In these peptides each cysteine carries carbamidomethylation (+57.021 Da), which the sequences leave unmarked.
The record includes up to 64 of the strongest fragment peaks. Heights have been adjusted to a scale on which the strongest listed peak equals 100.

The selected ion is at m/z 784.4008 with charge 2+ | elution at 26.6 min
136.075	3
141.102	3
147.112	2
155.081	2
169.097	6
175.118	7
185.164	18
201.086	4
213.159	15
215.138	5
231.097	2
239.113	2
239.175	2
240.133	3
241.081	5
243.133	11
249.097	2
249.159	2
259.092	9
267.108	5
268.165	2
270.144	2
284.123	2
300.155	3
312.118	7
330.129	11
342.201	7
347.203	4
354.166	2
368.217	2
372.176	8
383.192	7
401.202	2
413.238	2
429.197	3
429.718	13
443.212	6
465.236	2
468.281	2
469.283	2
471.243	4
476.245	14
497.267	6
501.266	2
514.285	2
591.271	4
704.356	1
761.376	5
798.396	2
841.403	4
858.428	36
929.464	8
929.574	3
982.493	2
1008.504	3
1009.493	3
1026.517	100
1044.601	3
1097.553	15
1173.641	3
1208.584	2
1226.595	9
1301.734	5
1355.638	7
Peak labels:
  141.102 AP-CO internal
  155.081 PG internal
  169.097 AP internal
  175.118 y1
  185.164 a2
  201.086 EA internal
  213.159 b2
  215.138 LE-CO internal
  231.097 ET internal
  240.133 APA internal
  241.081 EE-H2O internal
  243.133 LE internal
  259.092 EE internal
  268.165 PGI internal
  312.118 EEA-H2O internal
  330.129 EEA internal
  342.201 b3
  347.203 y3
  354.166 LEE-H2O internal
  372.176 LEE internal
  383.192 PGID internal
  429.718 y8 2+
  443.212 LEEA internal
  465.236 y9 2+
  471.243 b4
  476.245 y4
  591.271 y5
  704.356 y6
  761.376 y7
  841.403 y8-NH3
  858.428 y8
  929.464 y9
  1008.504 y10-H2O
  1009.493 y10-NH3
  1026.517 y10
  1097.553 y11
  1208.584 y12-H2O
  1226.595 y12
  1355.638 y13
Proposed sequence: VLEEAPAPGIDETAR
Estimated probability: 0.99
Theoretical neutral mass: 1566.7890 Da; Intensity explained: 85%; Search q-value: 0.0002; Neutral mass: 1566.787 Da

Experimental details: The peptides result from digestion with trypsin. Setup: Orbitrap Fusion Lumos, HCD.